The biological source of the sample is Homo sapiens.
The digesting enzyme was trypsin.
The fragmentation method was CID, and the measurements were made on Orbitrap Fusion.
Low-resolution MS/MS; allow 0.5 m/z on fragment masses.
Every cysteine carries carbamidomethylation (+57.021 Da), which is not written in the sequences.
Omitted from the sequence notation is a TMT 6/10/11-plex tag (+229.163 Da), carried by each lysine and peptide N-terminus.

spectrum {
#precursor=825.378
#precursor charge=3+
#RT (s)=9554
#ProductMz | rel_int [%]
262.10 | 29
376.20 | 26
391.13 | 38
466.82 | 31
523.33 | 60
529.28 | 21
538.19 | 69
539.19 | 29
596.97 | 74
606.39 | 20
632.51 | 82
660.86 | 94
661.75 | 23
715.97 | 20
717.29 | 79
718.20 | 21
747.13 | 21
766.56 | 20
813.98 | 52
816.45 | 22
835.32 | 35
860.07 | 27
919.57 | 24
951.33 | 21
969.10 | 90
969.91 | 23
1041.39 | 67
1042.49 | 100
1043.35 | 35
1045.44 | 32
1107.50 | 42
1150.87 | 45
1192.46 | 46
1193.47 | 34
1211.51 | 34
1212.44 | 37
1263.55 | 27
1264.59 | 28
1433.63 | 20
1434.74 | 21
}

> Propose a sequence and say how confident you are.
CSEDNPLFAGIDCEVFESR [very high, 99%]

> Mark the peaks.
262.10 = y2, 391.13 = y3, 466.82 = b6²⁺, 523.33 = b7²⁺, 538.19 = y4, 539.19 = y4+i, 606.39 = y10²⁺, 632.51 = b9²⁺, 660.86 = b10²⁺, 717.29 = b11²⁺, 835.32 = b5, 919.57 = b14²⁺, 969.10 = b15²⁺, 1041.39 = y8, 1042.49 = b16²⁺, 1045.44 = b7, 1150.87 = b18²⁺, 1192.46 = b8, 1193.47 = b8+i, 1211.51 = y10, 1263.55 = b9, 1264.59 = y11-H2O, 1433.63 = b11, 1434.74 = b11+i